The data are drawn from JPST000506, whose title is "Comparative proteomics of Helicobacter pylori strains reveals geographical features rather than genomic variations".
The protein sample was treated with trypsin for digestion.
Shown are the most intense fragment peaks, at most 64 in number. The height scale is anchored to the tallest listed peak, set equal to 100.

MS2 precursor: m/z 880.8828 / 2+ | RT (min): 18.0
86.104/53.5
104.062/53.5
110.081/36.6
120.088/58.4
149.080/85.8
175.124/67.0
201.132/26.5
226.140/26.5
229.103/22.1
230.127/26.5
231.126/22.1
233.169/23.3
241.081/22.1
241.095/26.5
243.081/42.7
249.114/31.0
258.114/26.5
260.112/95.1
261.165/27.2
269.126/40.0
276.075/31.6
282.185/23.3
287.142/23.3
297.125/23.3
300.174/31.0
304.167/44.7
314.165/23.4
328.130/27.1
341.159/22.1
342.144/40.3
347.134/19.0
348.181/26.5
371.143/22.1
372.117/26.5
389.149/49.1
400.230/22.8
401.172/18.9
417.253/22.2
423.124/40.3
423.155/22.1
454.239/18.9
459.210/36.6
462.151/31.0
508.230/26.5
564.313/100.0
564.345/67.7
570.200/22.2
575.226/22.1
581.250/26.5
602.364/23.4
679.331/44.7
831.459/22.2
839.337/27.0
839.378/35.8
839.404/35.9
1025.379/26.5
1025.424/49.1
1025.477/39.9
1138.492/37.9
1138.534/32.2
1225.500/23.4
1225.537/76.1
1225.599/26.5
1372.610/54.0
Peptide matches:
- MQEFSLWC[Carbamidomethyl]DFIER (prob. 99%)
Modified residues: carbamidomethylation on C8; Calculated mass: 1759.7698 Da; Mass error: -10.7 ppm; Intensity explained: 37%; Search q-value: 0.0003; Organism: Helicobacter pylori; Precursor neutral mass: 1759.751 Da; Stretches of unproven order: M1-Q2
Peak labels:
86.104/53.5 "n/a"
104.062/53.5 "n/a"
110.081/36.6 "n/a"
120.088/58.4 "n/a"
149.080/85.8 "n/a"
175.124/67.0 "y(1)"
201.132/26.5 "n/a"
226.140/26.5 "n/a"
229.103/22.1 "n/a"
230.127/26.5 "n/a"
231.126/22.1 "n/a"
233.169/23.3 "n/a"
241.081/22.1 "n/a"
241.095/26.5 "n/a"
243.081/42.7 "b(2)-NH3"
249.114/31.0 "n/a"
258.114/26.5 "n/a"
260.112/95.1 "b(2)"
261.165/27.2 "n/a"
269.126/40.0 "n/a"
276.075/31.6 "n/a"
282.185/23.3 "n/a"
287.142/23.3 "y(2)-NH3"
297.125/23.3 "n/a"
300.174/31.0 "n/a"
304.167/44.7 "y(2)"
314.165/23.4 "n/a"
328.130/27.1 "n/a"
341.159/22.1 "n/a"
342.144/40.3 "n/a"
347.134/19.0 "n/a"
348.181/26.5 "n/a"
371.143/22.1 "b(3)-H2O"
372.117/26.5 "b(3)-NH3"
389.149/49.1 "b(3)"
400.230/22.8 "y(3)-NH3"
401.172/18.9 "n/a"
417.253/22.2 "y(3)"
423.124/40.3 "n/a"
423.155/22.1 "n/a"
454.239/18.9 "n/a"
459.210/36.6 "n/a"
462.151/31.0 "int(WC[Carbamidomethyl]D)"
508.230/26.5 "n/a"
564.313/100.0 "y(4)"
564.345/67.7 "n/a"
570.200/22.2 "n/a"
575.226/22.1 "int(LWC[Carbamidomethyl]D)"
581.250/26.5 "n/a"
602.364/23.4 "n/a"
679.331/44.7 "y(5)"
831.459/22.2 "n/a"
839.337/27.0 "n/a"
839.378/35.8 "y(6)"
839.404/35.9 "n/a"
1025.379/26.5 "n/a"
1025.424/49.1 "n/a"
1025.477/39.9 "y(7)"
1138.492/37.9 "n/a"
1138.534/32.2 "y(8)"
1225.500/23.4 "n/a"
1225.537/76.1 "y(9)"
1225.599/26.5 "n/a"
1372.610/54.0 "y(10)"